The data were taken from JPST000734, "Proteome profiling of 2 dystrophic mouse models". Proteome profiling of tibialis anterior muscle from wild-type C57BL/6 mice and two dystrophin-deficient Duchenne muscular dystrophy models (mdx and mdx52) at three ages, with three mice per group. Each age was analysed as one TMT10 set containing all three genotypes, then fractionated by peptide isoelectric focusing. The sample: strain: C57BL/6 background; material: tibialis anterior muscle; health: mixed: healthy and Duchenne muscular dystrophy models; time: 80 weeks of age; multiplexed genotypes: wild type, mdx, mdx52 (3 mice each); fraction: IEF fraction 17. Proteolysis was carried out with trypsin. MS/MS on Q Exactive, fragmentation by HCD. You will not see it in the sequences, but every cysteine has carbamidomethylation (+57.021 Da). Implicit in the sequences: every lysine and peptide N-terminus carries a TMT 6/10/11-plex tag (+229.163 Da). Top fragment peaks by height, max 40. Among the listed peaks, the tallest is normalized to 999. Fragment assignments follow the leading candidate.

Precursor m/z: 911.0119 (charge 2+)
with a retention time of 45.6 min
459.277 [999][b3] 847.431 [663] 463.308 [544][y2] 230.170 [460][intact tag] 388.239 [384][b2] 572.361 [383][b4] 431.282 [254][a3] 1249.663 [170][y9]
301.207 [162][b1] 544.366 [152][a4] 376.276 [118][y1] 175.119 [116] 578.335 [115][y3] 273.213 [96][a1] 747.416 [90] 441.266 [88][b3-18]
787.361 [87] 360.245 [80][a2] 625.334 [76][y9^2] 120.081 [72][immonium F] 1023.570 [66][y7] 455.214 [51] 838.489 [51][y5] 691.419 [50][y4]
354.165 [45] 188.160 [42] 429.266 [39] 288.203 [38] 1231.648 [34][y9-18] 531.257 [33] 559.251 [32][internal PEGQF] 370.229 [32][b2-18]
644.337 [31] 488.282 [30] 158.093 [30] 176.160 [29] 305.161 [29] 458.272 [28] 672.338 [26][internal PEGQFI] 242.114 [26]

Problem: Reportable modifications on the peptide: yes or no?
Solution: No, none.

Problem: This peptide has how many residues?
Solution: Peptide length = 13 residues.

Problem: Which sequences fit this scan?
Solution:
* ASAIPEGQFIDSK, 0.99